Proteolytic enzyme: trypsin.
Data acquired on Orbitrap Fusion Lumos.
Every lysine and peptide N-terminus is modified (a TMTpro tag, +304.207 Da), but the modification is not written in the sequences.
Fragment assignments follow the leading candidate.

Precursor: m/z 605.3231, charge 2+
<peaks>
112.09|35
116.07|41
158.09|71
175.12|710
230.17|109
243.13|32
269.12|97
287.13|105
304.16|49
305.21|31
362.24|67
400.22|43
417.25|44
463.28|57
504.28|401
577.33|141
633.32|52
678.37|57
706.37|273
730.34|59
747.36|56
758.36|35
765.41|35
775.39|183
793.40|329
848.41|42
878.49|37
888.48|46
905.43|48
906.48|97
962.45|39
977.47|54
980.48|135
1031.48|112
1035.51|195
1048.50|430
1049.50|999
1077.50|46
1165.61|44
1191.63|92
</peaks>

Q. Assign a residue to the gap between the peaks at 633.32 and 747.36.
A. The step is 114.04; asparagine (N) has residue mass 114.04 and matches it.

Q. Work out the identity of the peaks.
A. [(175.12, "y1"), (304.16, "y2"), (417.25, "y3"), (504.28, "y4"), (633.32, "y5"), (747.36, "y6"), (848.41, "y7"), (362.24, "b1"), (463.28, "b2"), (577.33, "b3"), (706.37, "b4"), (793.40, "b5"), (906.48, "b6"), (158.09, "y1-17"), (287.13, "y2-17"), (400.22, "y3-17"), (730.34, "y6-17"), (775.39, "b5-18"), (888.48, "b6-18"), (678.37, "a4"), (765.41, "a5"), (878.49, "a6"), (243.13, "internal-LE"), (112.09, "Imm-R-17"), (305.21, "tag ion")]

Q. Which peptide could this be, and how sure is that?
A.
- GTNESLER	0.99

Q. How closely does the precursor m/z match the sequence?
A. The deviation from the calculated m/z of 605.3234 is -0.4 ppm.

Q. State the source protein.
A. Vimentin (Vim, P20152), residues 335 to 342 (shared; other genes: 1).